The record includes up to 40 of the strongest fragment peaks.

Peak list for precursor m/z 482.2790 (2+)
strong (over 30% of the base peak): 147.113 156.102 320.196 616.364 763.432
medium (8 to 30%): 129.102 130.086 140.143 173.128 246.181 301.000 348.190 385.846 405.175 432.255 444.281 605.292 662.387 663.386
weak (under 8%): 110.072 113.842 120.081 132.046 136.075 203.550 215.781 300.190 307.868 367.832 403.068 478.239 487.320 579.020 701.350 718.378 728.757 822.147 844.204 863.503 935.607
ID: K(+72.02)FEQIVK
Confidence: very likely
Alternatives: -
Monoisotopic mass: 962.5437 Da
Precursor neutral mass: 962.543 Da
Order taken from the database: none
Peak assignments:
F immonium	120.081
y1-H2O	129.102
y1-NH3	130.086
y1	147.113
a1	173.128
y2	246.181
a2	320.196
b2	348.190
FEQ internal	405.175
y4	487.320
b4	605.292
y5	616.364
b5-NH3	701.350
b5	718.378
y6	763.432

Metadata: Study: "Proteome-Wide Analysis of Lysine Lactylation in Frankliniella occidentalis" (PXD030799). Taxon: Frankliniella sp. BIOUG14947-G11. Conditions of this sample: material: whole insect; extract: anti-lactyllysine immunoaffinity enrichment. The peptides result from digestion with trypsin. The spectra come from Q Exactive HF, and fragmentation was by HCD.